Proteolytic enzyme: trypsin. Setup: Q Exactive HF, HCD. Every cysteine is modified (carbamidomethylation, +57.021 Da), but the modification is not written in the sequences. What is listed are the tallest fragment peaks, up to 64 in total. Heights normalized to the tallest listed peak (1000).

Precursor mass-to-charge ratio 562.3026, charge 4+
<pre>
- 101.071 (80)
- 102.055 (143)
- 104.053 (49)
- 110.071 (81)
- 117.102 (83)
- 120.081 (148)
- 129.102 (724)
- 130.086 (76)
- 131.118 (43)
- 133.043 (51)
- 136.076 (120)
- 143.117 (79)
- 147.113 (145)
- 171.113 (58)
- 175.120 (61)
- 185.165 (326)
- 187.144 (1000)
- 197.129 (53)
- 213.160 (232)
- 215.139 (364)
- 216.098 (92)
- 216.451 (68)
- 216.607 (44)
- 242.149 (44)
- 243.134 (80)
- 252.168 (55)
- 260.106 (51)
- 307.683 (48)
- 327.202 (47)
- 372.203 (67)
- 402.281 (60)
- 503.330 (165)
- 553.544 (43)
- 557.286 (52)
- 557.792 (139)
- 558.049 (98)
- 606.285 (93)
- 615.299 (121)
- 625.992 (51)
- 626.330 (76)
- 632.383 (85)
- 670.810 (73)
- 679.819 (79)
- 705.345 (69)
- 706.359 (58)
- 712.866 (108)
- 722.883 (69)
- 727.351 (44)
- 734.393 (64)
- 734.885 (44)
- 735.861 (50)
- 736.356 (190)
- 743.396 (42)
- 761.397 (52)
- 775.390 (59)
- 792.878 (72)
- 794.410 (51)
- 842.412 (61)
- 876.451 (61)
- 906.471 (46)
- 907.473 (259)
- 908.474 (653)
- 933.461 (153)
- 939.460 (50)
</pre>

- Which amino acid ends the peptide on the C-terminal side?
  That is lysine (K).

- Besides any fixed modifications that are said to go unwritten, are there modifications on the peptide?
  Negative.

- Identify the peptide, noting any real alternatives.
  #1 ELKPTKPMQFLGDEETVRK - very strong

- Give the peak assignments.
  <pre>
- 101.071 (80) Imm-Q
- 102.055 (143) a1
- 104.053 (49) Imm-M
- 110.071 (81) unknown
- 117.102 (83) unknown
- 120.081 (148) Imm-F
- 129.102 (724) y1-18
- 130.086 (76) y1-17
- 131.118 (43) unknown
- 133.043 (51) unknown
- 136.076 (120) unknown
- 143.117 (79) unknown
- 147.113 (145) y1
- 171.113 (58) unknown
- 175.120 (61) unknown
- 185.165 (326) unknown
- 187.144 (1000) unknown
- 197.129 (53) unknown
- 213.160 (232) unknown
- 215.139 (364) a2
- 216.098 (92) unknown
- 216.451 (68) unknown
- 216.607 (44) unknown
- 242.149 (44) unknown
- 243.134 (80) b2
- 252.168 (55) y4^2
- 260.106 (51) unknown
- 307.683 (48) y5-18^2
- 327.202 (47) int. KPT
- 372.203 (67) y6-18^2
- 402.281 (60) y3
- 503.330 (165) y4
- 553.544 (43) unknown
- 557.286 (52) unknown
- 557.792 (139) precursor-18^4
- 558.049 (98) precursor-17^4
- 606.285 (93) unknown
- 615.299 (121) unknown
- 625.992 (51) y16^3
- 626.330 (76) y16^3 13C
- 632.383 (85) y5
- 670.810 (73) unknown
- 679.819 (79) unknown
- 705.345 (69) unknown
- 706.359 (58) unknown
- 712.866 (108) unknown
- 722.883 (69) unknown
- 727.351 (44) unknown
- 734.393 (64) b13-18^2
- 734.885 (44) b13-17^2
- 735.861 (50) unknown
- 736.356 (190) unknown
- 743.396 (42) b13^2
- 761.397 (52) unknown
- 775.390 (59) y13^2
- 792.878 (72) unknown
- 794.410 (51) unknown
- 842.412 (61) unknown
- 876.451 (61) y7
- 906.471 (46) unknown
- 907.473 (259) unknown
- 908.474 (653) unknown
- 933.461 (153) y8
- 939.460 (50) unknown
</pre>